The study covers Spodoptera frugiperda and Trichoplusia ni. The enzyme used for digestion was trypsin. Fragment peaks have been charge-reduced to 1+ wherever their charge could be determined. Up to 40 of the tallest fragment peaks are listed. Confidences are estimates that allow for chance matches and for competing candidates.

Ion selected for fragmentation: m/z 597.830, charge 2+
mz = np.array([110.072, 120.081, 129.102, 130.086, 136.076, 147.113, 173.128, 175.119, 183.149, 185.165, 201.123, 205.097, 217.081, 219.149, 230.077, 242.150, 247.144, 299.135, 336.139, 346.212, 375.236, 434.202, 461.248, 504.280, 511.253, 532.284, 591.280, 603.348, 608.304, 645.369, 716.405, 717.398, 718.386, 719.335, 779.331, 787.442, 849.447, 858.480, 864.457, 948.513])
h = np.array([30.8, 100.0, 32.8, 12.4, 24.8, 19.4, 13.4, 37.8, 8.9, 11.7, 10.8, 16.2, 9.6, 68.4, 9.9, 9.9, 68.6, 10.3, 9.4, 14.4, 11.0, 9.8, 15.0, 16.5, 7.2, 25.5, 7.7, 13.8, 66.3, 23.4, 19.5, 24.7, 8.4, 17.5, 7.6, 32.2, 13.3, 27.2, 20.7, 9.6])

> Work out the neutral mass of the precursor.
The calculation (m/z − 1.00728) × 2 returns 1193.645 Da.

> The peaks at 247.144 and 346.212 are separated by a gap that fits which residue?
Gap of 99.068 observed, consistent with residue mass 99.068 for valine (V).

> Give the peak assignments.
  147.113 y1 +K
  511.253 y4 +SNY
  608.304 y5 +P
  849.447 y7 +LQ
  948.513 y8 +V
  247.144 b2 +VF
  346.212 b3 +V
  129.102 y1-H2O
  130.086 y1-NH3
  591.280 y5-NH3
  719.335 y6-NH3
  219.149 a2
  242.150 LQ internal
  299.135 PSN internal
  120.081 F immonium
  136.076 Y immonium

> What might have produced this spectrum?
1. VFVLQPSNYK - 99%

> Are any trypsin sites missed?
Count: 0.